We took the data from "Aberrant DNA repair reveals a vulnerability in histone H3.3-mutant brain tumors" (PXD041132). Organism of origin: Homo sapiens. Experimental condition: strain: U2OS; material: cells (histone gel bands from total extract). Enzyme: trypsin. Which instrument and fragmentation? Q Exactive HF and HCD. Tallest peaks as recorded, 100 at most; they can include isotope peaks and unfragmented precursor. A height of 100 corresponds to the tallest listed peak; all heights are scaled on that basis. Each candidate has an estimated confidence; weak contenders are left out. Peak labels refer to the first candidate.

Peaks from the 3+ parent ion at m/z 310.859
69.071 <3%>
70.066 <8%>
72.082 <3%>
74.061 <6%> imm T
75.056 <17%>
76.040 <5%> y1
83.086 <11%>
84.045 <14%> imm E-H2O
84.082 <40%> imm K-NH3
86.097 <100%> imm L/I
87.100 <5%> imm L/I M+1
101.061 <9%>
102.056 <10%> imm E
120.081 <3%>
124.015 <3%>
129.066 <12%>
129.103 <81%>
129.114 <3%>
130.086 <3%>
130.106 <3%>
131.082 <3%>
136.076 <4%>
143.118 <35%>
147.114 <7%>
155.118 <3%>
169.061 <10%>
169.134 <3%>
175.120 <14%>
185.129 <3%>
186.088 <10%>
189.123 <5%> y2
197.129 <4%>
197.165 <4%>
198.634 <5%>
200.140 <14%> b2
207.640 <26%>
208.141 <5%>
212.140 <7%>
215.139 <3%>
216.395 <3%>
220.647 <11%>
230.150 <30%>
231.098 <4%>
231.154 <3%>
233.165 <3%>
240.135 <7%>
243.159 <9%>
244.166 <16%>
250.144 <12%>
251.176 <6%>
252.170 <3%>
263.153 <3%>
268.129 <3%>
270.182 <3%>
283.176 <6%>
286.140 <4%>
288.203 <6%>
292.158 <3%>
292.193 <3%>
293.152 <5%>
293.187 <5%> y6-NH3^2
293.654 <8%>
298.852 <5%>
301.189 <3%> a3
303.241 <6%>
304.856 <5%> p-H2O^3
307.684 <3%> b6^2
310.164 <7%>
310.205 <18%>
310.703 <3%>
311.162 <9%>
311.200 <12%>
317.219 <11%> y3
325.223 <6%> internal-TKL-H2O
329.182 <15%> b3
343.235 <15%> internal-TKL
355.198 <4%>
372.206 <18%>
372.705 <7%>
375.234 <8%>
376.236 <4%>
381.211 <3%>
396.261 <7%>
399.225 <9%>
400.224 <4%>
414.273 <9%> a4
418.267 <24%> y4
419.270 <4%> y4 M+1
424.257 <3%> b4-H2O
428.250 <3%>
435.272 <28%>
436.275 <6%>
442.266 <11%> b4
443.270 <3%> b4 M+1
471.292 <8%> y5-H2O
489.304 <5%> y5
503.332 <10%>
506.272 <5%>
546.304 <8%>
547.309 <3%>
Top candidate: AKELATKLG (99%)
Modified residues: none
Monoisotopic mass: 929.5546 Da
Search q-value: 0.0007
Source protein: Large ribosomal subunit protein eL8 (RPL7A, P62424)
Protein positions: 258-266
Order taken from the database: A1-K2